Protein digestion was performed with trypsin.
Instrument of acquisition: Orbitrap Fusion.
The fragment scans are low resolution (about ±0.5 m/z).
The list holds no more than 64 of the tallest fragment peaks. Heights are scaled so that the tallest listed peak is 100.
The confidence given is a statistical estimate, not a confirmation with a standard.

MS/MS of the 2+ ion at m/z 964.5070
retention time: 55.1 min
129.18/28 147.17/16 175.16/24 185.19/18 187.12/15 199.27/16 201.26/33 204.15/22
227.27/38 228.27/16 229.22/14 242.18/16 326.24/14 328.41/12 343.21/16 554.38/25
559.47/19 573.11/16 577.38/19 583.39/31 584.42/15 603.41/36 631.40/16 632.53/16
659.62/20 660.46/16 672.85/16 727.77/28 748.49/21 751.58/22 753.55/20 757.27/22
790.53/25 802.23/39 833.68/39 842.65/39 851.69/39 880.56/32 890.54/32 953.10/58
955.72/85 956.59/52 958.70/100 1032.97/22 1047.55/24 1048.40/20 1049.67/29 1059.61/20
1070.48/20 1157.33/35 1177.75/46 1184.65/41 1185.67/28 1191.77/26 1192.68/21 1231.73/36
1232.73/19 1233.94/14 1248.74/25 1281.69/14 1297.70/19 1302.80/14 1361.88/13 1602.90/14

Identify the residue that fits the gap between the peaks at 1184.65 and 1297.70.
The peaks are 113.05 apart, matching leucine or isoleucine (L/I) with residue mass 113.08.

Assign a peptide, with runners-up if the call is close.
ILVTGFLHDSYQHLER
Probability correct: 99%
Other contenders: n/a

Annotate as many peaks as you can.
175.16  y1
199.27  a2
227.27  b2
326.24  b3
554.38  y4
603.41  a6
631.40  b6
751.58  y12^2
802.23  y13^2
851.69  y14^2
955.72  precursor-H2O^2
1047.55  y8
1048.40  y8 M+1
1184.65  y9
1185.67  y9 M+1
1297.70  y10
1602.90  y13